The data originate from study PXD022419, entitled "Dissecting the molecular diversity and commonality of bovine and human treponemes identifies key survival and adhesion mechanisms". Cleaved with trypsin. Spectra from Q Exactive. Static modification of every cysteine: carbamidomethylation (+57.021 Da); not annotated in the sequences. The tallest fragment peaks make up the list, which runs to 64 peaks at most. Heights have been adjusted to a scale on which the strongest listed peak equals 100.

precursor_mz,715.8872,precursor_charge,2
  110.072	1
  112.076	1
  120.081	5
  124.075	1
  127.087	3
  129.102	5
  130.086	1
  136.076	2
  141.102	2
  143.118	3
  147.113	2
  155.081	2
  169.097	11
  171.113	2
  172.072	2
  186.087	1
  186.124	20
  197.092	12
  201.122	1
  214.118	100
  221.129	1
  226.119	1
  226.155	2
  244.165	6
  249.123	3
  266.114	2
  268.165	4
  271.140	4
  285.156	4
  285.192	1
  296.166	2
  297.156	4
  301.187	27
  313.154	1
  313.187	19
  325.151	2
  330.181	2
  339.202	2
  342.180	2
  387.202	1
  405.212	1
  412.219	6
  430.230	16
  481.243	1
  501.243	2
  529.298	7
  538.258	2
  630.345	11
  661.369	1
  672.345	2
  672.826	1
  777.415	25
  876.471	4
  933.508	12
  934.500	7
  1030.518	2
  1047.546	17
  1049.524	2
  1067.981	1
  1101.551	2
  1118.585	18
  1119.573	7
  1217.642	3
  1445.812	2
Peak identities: {"y1": 147.11, "y2": 244.17, "y3": 301.19, "y4": 430.23, "y5": 529.30, "y6": 630.35, "y7": 777.42, "y9": 933.51, "y10": 1047.55, "y11": 1118.59, "y12": 1217.64, "b2": 214.12, "b3": 313.19, "y1-18": 129.10, "y1-17": 130.09, "y2-18": 226.16, "y4-18": 412.22, "y10-17": 1030.52, "y11-17": 1101.55, "b2-17": 197.09, "b5-17": 481.24, "b6-17": 538.26, "a2": 186.12, "a3": 285.19, "internal-GP-28": 127.09, "internal-VA-28": 143.12, "internal-GP": 155.08, "internal-VA": 171.11, "internal-NG": 172.07, "internal-AN": 186.09, "internal-TV": 201.12, "internal-FT-28": 221.13, "internal-FT": 249.12, "internal-NGV": 271.14, "internal-NVA": 285.16, "internal-GVFT": 405.21, "imm F": 120.08}
Best candidate: VNVANGVFTVEGPK, confident, 99%
PTMs: none | Molecular formula: C64H103N17O20 | Calculated monoisotopic mass: 1429.7565 Da | Error: +2.3 ppm | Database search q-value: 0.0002 | Neutral mass: 1429.760 Da